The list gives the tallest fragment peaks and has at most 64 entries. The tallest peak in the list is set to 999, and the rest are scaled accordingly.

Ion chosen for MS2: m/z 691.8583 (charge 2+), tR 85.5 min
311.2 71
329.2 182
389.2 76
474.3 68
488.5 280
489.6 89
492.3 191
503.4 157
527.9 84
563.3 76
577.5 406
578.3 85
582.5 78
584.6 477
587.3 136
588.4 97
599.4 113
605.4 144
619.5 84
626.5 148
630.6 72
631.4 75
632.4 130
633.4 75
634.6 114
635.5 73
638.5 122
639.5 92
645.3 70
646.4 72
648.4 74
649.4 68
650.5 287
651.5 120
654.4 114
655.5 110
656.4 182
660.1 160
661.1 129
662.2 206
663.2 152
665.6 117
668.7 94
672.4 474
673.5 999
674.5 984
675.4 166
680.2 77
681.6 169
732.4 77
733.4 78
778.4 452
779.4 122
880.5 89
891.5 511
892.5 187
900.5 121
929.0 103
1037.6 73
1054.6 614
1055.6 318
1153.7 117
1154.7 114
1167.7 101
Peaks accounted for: 389.2 y3 +SLR(+14.02); 503.4 y4 +N; 650.5 y5 +M(+15.99); 778.4 y6 +Q; 891.5 y7 +L; 1054.6 y8 +Y; 527.9 y8²⁺; 1167.7 y9 +L; 584.6 y9²⁺; 329.2 b3 +NTL; 492.3 b4 +Y; 605.4 b5 +L; 733.4 b6 +Q; 880.5 b7 +M(+15.99); 632.4 y5-H2O; 1037.6 y8-NH3; 311.2 b3-H2O; 474.3 b4-H2O; 587.3 b5-H2O; 651.5 y5 M+1; 779.4 y6 M+1; 892.5 y7 M+1; 1055.6 y8 M+1
Shortlist:
#1 NTLYLQM(+15.99)NSLR(+14.02) (high, 85%)
Monoisotopic mass: 1381.7024 Da | Error: -0.2 ppm | Intensity explained: 40% | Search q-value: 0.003 | Observed mass: 1381.702 Da

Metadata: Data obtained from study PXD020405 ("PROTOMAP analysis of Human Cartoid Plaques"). The specimen is from Homo sapiens. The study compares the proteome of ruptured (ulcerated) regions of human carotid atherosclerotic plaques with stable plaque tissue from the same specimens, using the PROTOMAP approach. Recorded for this sample: material: carotid atherosclerotic plaque tissue; clinical group: carotid atherosclerosis; method: SDS-PAGE in-gel tryptic digest, label-free LC-MS/MS; fraction: gel band 11. The peptides come from proteins digested with trypsin. Frag. method: CID. The fragment scans are low resolution (about ±0.5 m/z).